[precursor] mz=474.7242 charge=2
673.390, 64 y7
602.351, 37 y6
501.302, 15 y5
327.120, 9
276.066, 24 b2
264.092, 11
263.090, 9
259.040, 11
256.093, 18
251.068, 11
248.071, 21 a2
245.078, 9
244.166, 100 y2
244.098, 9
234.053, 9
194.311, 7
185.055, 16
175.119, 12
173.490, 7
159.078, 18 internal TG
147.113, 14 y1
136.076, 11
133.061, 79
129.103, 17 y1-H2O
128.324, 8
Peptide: DC(cam)ATGSIPK (confidence 99%)
Formula: C38H65N11O15S
Calculated mass: 947.4382 Da
Error: -4.6 ppm
Share of listed intensity explained: 57%
From protein: DNA, SC003 (AO090003000045, Q2UMD2)
Residues: 31-39
Taxon: Aspergillus oryzae
Measured neutral mass: 947.434 Da
Residues the ladder does not order: D1-C2, G5-I7

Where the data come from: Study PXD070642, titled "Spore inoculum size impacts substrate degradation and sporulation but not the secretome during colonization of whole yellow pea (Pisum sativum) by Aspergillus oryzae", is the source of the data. Species in the dataset: Lathyrus oleraceus and Aspergillus oryzae RIB40. Recorded for this sample: material: aqueous extract of colonized pea; time: 7 days; medium: whole yellow pea (solid-state fermentation). Proteins were cut into peptides with trypsin. Mass spectrometer: Orbitrap Exploris 480.